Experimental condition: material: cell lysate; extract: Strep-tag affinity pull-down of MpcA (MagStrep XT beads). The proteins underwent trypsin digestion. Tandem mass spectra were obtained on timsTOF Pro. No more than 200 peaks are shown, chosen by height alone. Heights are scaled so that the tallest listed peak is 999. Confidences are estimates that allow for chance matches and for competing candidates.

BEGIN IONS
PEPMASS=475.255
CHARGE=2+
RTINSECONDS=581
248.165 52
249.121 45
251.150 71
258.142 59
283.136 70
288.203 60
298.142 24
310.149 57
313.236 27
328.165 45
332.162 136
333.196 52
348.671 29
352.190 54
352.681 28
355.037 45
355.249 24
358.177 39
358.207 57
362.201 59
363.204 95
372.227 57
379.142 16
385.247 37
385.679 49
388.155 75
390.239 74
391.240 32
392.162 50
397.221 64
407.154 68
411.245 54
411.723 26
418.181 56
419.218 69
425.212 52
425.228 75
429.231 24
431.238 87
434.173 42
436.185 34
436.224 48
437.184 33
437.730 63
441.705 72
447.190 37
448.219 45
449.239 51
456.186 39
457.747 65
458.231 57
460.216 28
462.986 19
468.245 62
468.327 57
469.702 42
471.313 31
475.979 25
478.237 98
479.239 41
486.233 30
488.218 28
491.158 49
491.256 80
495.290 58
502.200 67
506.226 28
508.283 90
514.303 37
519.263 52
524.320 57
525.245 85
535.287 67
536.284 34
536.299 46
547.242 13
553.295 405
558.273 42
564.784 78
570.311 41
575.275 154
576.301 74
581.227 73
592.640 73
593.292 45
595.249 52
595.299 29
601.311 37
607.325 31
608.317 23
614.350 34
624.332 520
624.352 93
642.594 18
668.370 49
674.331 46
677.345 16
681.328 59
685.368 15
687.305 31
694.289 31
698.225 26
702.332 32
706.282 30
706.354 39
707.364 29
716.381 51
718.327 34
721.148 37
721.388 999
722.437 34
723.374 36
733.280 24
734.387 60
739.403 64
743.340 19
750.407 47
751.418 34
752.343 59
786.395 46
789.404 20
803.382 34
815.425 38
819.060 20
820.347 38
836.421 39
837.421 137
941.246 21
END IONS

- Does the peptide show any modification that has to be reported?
  No, nothing to report.

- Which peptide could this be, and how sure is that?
  LDPAYKDK (near certain, 98%)

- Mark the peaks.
  721.388 (y6), 624.332 (y5), 553.295 (y4), 332.162 (int(PAY)), 363.204 (int(AYK)), 390.239 (y3), 535.287 (y4-H2O), 372.227 (y3-H2O), 352.190 (y6-H2O++), 836.421 (y7), 803.382 (b7), 391.240 (y3 M+1), 352.681 (y6-NH3++)

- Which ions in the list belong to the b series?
  b7.

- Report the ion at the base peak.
  The peak at m/z 721.388 is y6: the last 6 residues (PAYKDK), charge 1+.

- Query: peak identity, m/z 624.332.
  m/z 624.332 = y5; the last 5 residues (AYKDK), charge 1+.

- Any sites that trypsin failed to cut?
  1, namely after K6.